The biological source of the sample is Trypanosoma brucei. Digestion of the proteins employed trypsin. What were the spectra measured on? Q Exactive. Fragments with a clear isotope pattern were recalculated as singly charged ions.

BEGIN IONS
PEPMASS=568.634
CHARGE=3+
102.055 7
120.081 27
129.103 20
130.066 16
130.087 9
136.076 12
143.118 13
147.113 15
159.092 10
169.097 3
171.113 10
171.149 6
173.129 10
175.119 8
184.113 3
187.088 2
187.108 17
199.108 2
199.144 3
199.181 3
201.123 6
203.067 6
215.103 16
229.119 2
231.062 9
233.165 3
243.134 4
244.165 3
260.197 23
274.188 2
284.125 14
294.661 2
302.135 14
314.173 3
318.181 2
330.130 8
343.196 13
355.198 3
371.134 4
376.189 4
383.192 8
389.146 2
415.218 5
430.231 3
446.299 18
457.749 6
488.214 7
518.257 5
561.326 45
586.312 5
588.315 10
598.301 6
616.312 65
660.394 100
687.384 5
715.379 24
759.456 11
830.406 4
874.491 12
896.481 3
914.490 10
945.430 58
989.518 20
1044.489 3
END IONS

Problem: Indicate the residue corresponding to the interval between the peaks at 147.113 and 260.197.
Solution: A residue mass of 113.084, that of leucine or isoleucine (L/I), matches the observed gap of 113.084.

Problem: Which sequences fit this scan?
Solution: KVDSWVDDVVDSVLK (prob. 0.99)

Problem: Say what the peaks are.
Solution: 660.394 = y6, 616.312 = b5, 945.430 = b8, 561.326 = y5, 715.379 = b6, 260.197 = y2, 129.103 = y1-H2O, 989.518 = y9, 446.299 = y4, 187.108 = internal SV, 215.103 = internal VD, 147.113 = y1, 302.135 = internal VDS, 284.125 = internal VDS-H2O, 343.196 = b3, 874.491 = y8, 759.456 = y7, 588.315 = a5, 159.092 = W immonium, 231.062 = internal DD, 130.087 = y1-NH3, 330.130 = internal VDD, 488.214 = internal VDSW, 203.067 = internal DS, 598.301 = b5-H2O, 171.149 = internal VV-CO, 687.384 = a6, 415.218 = internal DSVL, 830.406 = b7, 371.134 = internal DSW-H2O, 430.231 = b4, 199.144 = internal VV, 169.097 = internal SV-H2O, 314.173 = internal DVV, 389.146 = internal DSW

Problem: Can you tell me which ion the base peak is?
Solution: What appears at m/z 660.394 is y6, namely the last 6 residues (VDSVLK), charge 1+.